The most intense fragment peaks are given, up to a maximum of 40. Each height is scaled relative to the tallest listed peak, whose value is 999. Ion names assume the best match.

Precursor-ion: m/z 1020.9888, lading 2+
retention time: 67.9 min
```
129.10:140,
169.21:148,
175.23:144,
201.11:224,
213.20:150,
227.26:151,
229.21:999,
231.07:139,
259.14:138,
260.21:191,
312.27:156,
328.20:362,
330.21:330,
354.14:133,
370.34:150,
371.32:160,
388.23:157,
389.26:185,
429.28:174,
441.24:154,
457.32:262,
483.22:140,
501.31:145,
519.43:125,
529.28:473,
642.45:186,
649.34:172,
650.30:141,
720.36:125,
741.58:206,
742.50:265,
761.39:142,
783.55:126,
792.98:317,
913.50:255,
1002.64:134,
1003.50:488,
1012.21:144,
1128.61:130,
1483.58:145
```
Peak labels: 175.23: y1, 529.28: y5, 642.45: y6, 741.58: y7, 742.50: y14 2+, 792.98: y15 2+, 229.21: b2, 328.20: b3, 457.32: b4, 201.11: a2, 429.28: a4, 913.50: b8 or y9, 1128.61: y11 or b10, 1012.21: p-H2O 2+
Call: VEVETPEENTGDVIGD[Dehydrated]LSR (0.50); else VEVETPEENTGDVIGDLS[Dehydrated]R (0.35)
The fragments leave the site open.
Neutral mass: 2039.963 Da

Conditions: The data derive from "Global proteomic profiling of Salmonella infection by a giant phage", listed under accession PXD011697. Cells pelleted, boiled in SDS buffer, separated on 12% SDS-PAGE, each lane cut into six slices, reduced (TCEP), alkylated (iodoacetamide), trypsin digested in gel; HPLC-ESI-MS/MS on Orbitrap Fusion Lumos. The protein sample was treated with trypsin for digestion. Instrument = Orbitrap Fusion Lumos. Expect fragment mass errors of up to 0.5 m/z.